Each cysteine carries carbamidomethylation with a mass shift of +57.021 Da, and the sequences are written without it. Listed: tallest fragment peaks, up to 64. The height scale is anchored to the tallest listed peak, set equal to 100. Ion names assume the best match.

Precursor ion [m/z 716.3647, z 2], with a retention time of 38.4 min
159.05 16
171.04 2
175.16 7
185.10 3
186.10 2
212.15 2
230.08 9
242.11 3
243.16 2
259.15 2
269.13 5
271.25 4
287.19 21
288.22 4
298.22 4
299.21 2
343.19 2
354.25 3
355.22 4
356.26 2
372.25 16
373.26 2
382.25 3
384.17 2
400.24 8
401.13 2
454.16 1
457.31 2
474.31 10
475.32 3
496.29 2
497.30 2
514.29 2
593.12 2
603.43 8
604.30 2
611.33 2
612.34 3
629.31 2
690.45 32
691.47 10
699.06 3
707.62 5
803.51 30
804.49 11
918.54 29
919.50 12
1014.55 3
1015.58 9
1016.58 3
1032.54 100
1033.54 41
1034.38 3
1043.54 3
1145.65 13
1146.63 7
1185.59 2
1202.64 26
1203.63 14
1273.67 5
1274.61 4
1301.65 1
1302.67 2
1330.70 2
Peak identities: 175.16 is y1+; 288.22 is y2+; 474.31 is y3+; 603.43 is y4+; 690.45 is y5+; 803.51 is y6+; 918.54 is y7+; 1032.54 is y8+; 1145.65 is y9+; 1202.64 is y10+; 1273.67 is y11+; 230.08 is b3+; 287.19 is b4+; 400.24 is b5+; 514.29 is b6+; 629.31 is b7+; 271.25 is y2-NH3+; 1014.55 is y8-H2O+; 1015.58 is y8-NH3+; 212.15 is b3-H2O+; 269.13 is b4-H2O+; 382.25 is b5-H2O+; 496.29 is b6-H2O+; 497.30 is b6-NH3+; 611.33 is b7-H2O+; 612.34 is b7-NH3+; 372.25 is a5+; 707.62 is p-H2O++; 401.13 is b5+ isotope; 475.32 is y3+ isotope; 604.30 is y4+ isotope; 691.47 is y5+ isotope; 804.49 is y6+ isotope; 919.50 is y7+ isotope; 1016.58 is y8-NH3+ isotope; 1033.54 is y8+ isotope; 1146.63 is y9+ isotope; 1203.63 is y10+ isotope; 1274.61 is y11+ isotope
Likeliest peptide: TGAGINDLSEWIR
How sure: 99%
Mods: none | Formula: C62H98N18O21 | Monoisotopic mass: 1430.7154 Da | Explained intensity: 87% | Cleavages seen: 11 of 12

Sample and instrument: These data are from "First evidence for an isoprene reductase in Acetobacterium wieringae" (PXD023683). The sample: organism: enrichment culture (Acetobacterium wieringae and Comamonas sp.); material: cells; medium: H2/bicarbonate minimal medium; treatment: isoprene; time: 10 days. The protease here was trypsin. Instrument: Orbitrap Fusion Lumos, HCD. MS2 resolution: low (0.5 m/z tolerance).